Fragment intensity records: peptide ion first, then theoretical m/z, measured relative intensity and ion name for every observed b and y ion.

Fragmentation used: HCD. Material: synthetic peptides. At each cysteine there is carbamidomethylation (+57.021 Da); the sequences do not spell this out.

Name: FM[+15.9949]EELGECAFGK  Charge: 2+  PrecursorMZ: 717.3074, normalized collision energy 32
147.113/16 <y1>, 204.134/43 <y2>, 295.111/58 <b2>, 351.203/44 <y3>, 422.240/27 <y4>
424.154/30 <b3>, 553.196/21 <b4>, 582.270/38 <y5>, 643.773/4 <y11++>, 711.313/17 <y6>
768.334/100 <y7>, 881.419/67 <y8>, 1010.461/35 <y9>, 1139.504/89 <y10>, 1286.539/4 <y11>

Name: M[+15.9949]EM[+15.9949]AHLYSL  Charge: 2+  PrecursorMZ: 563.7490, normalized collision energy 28
110.071/1 <imm(H)>, 132.102/34 <y1>, 219.134/100 <y2>, 277.085/12 <b2>, 316.612/13 <b5++>
373.154/34 <b6++>, 382.197/11 <y3>, 424.121/8 <b3>, 454.686/17 <b7++>, 495.158/5 <b4>
495.281/1 <y4>, 498.202/25 <b8++>, 632.217/35 <b5>, 632.340/5 <y5>, 703.377/7 <y6>
745.301/46 <b6>, 850.413/16 <y7>, 908.364/37 <b7>, 979.455/6 <y8>, 995.396/13 <b8>

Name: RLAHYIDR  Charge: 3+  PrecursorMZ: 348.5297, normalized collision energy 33
175.119/66 <y1>, 239.648/16 <b4++>, 270.192/19 <b2>, 290.146/25 <y2>, 341.230/100 <b3>
352.180/7 <y5++>, 403.230/63 <y3>, 478.288/52 <b4>, 566.293/64 <y4>, 641.352/2 <b5>
703.352/3 <y5>

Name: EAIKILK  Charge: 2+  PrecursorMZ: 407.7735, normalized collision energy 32
147.113/100 <y1>, 201.087/23 <b2>, 260.197/62 <y2>, 307.734/12 <y5++>, 343.252/9 <y6++>
373.281/45 <y3>, 501.376/64 <y4>, 555.350/6 <b5>, 614.460/30 <y5>, 668.434/7 <b6>
685.497/12 <y6>

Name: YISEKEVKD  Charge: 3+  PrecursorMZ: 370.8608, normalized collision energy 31
134.045/24 <y1>, 262.140/49 <y2>, 277.155/11 <b2>, 309.676/18 <y5++>, 361.208/26 <y3>
374.198/7 <y6++>, 417.714/100 <y7++>, 490.251/25 <y4>, 618.346/49 <y5>, 747.388/14 <y6>
834.420/51 <y7>

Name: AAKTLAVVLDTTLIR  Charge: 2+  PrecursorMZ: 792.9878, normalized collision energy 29
143.081/2 <b2>, 175.119/14 <y1>, 271.176/31 <b3>, 288.203/4 <y2>, 372.224/43 <b4>
401.287/4 <y3>, 485.308/41 <b5>, 502.335/4 <y4>, 542.324/1 <b11++>, 556.345/48 <b6>
603.382/31 <y5>, 655.414/43 <b7>, 718.409/33 <y6>, 721.951/40 <y13++>, 754.482/20 <b8>
757.469/4 <y14++>, 831.493/61 <y7>, 867.566/9 <b9>, 930.562/97 <y8>, 982.593/5 <b10>
1029.630/86 <y9>, 1083.641/2 <b11>, 1100.667/100 <y10>, 1213.751/56 <y11>, 1297.773/5 <b13>
1314.799/59 <y12>, 1410.857/2 <b14>, 1442.894/1 <y13>

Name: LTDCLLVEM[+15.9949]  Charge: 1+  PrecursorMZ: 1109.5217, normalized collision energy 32
166.053/19 <y1>, 215.139/9 <b2>, 295.096/25 <y2>, 330.166/10 <b3>, 394.164/8 <y3>
490.197/65 <b4>, 507.248/8 <y4>, 603.281/100 <b5>, 716.365/38 <b6>

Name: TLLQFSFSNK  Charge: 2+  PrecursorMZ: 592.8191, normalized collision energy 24
147.113/2 <y1>, 215.139/100 <b2>, 261.156/4 <y2>, 328.223/26 <b3>, 348.188/9 <y3>
429.211/5 <y7++>, 456.282/13 <b4>, 485.753/53 <y8++>, 495.256/9 <y4>, 542.295/6 <y9++>
582.288/27 <y5>, 603.350/6 <b5>, 690.382/2 <b6>, 729.357/61 <y6>, 857.415/57 <y7>
970.499/84 <y8>, 1083.583/1 <y9>

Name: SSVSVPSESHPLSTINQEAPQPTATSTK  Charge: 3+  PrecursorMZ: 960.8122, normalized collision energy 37
147.113/6 <y1>, 175.071/28 <b2>, 248.160/6 <y2>, 274.140/15 <b3>, 335.193/16 <y3>
361.172/19 <b4>, 436.240/19 <y4>, 465.748/3 <y9++>, 507.277/18 <y5>, 608.325/6 <y6>
705.378/100 <y7>, 833.436/3 <y8>, 930.489/62 <y9>, 942.489/1 <y18++>, 997.458/2 <b10>
1001.526/22 <y10>, 1130.569/7 <y11>, 1162.572/1 <y22++>, 1207.595/1 <b12>, 1211.098/5 <y23++>
1258.627/2 <y12>, 1372.670/3 <y13>, 1586.802/1 <y15>, 1673.834/2 <y16>, 1883.971/3 <y18>